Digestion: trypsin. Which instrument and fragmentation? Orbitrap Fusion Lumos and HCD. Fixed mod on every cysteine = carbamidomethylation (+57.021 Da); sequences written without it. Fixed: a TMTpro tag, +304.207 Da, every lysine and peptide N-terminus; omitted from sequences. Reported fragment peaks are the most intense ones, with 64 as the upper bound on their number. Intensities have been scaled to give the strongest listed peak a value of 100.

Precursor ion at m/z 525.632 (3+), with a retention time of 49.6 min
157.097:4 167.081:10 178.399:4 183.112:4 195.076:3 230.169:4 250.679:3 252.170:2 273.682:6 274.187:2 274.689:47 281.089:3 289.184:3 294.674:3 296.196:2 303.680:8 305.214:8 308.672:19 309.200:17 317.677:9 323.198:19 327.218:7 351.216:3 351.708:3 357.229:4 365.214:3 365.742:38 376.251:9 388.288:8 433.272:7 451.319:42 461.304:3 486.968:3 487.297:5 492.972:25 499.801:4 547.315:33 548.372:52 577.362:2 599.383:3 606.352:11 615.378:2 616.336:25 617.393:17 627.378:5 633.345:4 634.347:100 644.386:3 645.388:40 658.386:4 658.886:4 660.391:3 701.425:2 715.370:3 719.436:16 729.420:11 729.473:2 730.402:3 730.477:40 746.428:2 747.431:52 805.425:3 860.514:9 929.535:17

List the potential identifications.
AGNSLLS[+79.9663]PK
Assignment confidence: secure

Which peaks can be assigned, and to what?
{"y1+": 451.319, "y2+": 548.372, "y2++": 274.689, "y3+": 715.370, "b1+": 376.251, "b2+": 433.272, "b3+": 547.315, "b4+": 634.347, "b5+": 747.431, "b6+": 860.514, "y3-H3PO4+": 617.393, "y3-H3PO4++": 309.200, "y4-H3PO4+": 730.477, "y4-H3PO4++": 365.742, "b4-H2O+": 616.336, "b5-H2O+": 729.420, "b5-NH3+": 730.402, "b7-H3PO4+": 929.535, "a4+": 606.352, "a5+": 719.436, "parent-H3PO4+++": 492.972, "int LS[+79.9663]": 281.089, "cleaved tag": 305.214}

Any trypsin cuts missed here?
Zero missed sites.

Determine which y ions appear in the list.
y1, y2 and y3.

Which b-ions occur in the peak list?
b1, b2, b3, b4, b5 and b6.